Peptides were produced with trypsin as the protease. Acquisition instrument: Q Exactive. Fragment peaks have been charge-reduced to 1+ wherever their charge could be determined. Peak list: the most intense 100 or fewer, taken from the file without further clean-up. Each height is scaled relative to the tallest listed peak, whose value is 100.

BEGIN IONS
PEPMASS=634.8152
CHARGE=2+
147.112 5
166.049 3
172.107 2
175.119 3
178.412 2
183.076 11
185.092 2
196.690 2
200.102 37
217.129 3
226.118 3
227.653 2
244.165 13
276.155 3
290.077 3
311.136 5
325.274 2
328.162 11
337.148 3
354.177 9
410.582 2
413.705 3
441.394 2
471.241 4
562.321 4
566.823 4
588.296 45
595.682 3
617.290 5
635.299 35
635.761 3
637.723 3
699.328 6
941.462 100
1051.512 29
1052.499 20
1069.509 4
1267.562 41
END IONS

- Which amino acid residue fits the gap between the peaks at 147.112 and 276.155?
  The gap comes to 129.043. The residue that fits is glutamate (E), residue mass 129.043.

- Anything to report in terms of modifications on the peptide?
  No modification to report.

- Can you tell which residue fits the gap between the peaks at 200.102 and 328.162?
  The distance between the peaks is 128.060, which fits the residue mass of glutamine (Q), 128.059.

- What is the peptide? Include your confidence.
  AQQPQQPSQEK 99%

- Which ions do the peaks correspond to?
  y1 (147.11), a2 (172.11), b2-NH3 (183.08), internal PS (185.09), b2 (200.10), internal QP (226.12), y2 (276.16), b3-NH3 (311.14), b3 (328.16), internal QQP (354.18), y7-H2O(2+) (413.71), y8(2+) (471.24), y5 (588.30), y6-NH3 (699.33), y8 (941.46), y9-H2O (1051.51), y9-NH3 (1052.50), y9 (1069.51)